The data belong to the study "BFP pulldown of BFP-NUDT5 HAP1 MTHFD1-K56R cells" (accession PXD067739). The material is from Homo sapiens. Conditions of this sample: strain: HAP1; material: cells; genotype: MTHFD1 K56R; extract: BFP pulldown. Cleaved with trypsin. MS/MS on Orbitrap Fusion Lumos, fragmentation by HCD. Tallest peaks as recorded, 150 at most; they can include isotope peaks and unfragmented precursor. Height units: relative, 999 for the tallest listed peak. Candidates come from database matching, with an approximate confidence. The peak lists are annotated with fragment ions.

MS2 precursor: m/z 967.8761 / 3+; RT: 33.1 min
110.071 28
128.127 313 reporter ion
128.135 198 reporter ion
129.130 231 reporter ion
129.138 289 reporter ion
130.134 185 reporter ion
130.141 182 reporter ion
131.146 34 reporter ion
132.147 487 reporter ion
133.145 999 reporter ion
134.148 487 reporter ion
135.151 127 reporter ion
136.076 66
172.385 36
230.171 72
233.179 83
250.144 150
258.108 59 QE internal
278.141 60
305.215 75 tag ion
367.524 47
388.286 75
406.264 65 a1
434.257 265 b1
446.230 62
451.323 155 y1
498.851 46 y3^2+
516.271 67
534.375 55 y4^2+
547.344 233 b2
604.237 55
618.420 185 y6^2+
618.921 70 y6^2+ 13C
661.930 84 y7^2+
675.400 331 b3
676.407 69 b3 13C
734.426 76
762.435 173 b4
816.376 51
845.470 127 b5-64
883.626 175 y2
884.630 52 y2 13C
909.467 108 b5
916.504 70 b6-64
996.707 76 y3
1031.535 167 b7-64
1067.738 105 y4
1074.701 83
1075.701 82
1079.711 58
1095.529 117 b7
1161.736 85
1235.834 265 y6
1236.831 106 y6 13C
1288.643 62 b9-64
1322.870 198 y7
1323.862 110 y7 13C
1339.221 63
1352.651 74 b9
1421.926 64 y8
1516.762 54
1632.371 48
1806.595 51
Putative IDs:
#1 (+304.21)-ELQSM(+15.99)ADQEQVSPAAIK(+304.21)K(+304.21), high
Monoisotopic mass: 2900.6099 Da
Error: -1.2 ppm
Share of listed intensity explained: 83%
Backbone bonds with an ion: 14 of 17
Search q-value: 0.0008
Order not fixed by the main ion series: A6-D7, Q8-E9, P13-A14